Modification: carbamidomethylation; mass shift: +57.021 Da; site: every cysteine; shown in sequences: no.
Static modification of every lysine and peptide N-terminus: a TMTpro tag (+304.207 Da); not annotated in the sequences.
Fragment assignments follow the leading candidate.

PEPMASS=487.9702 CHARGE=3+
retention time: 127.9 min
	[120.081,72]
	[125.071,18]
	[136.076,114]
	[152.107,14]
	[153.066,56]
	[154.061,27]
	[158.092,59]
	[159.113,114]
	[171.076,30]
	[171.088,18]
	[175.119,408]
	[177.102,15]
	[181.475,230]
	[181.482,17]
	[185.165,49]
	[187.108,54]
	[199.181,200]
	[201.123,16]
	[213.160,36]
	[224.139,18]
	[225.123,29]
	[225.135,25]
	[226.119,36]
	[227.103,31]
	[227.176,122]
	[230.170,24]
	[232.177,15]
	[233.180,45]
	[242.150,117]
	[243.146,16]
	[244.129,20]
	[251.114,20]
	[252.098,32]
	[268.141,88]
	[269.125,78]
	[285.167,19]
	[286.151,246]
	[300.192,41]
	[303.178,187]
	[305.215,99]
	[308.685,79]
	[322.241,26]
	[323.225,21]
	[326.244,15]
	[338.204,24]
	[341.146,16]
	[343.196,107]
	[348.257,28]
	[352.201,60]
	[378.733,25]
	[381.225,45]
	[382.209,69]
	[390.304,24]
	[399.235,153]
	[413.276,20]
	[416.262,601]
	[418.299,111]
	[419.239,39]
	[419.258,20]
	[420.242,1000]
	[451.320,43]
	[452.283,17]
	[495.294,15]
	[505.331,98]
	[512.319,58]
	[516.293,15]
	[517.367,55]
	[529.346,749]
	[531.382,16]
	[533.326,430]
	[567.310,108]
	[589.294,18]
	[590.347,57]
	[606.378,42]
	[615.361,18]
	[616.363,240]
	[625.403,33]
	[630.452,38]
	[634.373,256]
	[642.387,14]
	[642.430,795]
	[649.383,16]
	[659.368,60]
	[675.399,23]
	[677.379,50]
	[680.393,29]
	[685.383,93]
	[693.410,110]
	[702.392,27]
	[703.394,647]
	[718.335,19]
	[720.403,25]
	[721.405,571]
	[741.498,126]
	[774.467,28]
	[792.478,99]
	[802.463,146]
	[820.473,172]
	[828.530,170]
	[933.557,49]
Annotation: 158.092 y1-NH3, 159.113 int SV-CO, 175.119 y1, 185.165 int VL-CO, 187.108 int SV, 199.181 int LI-CO, 213.160 int VL, 227.176 int LI, 242.150 int LQ, 285.167 y2-H2O, 286.151 y2-NH3, 300.192 int SVL, 303.178 y2, 305.215 intact tag, 326.244 int VLI, 399.235 y3-NH3, 413.276 int SVLI, 416.262 y3, 420.242 b1, 505.331 a2, 512.319 y4-NH3, 529.346 y4, 533.326 b2, 606.378 a3, 616.363 b3-H2O, 625.403 y5-NH3, 634.373 b3, 642.430 y5, 693.410 a4, 703.394 b4-H2O, 721.405 b4, 741.498 y6, 792.478 a5, 802.463 b5-H2O, 820.473 b5, 828.530 y7, 933.557 b6
Match: DLTSVLILQR [firm]
Mods: only the fixed ones
Monoisotopic mass: 1460.8887 Da
Precursor mass error: +0.0 ppm
Matched intensity: 76%
Backbone bonds with an ion: 9 of 9
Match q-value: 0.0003
Precursor neutral mass: 1460.889 Da
Stretches of unproven order: none

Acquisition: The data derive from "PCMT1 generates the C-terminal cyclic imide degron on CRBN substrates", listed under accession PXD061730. Species listed for the study: Homo sapiens and Mus musculus. Recorded for this sample: run type: fraction series; material: hippocampus; tmt channels: wild type and Crbn knockout mice (4 each); fraction: 4. The proteins were cleaved with trypsin. The instrument in this experiment was Orbitrap Eclipse; ions were fragmented by HCD.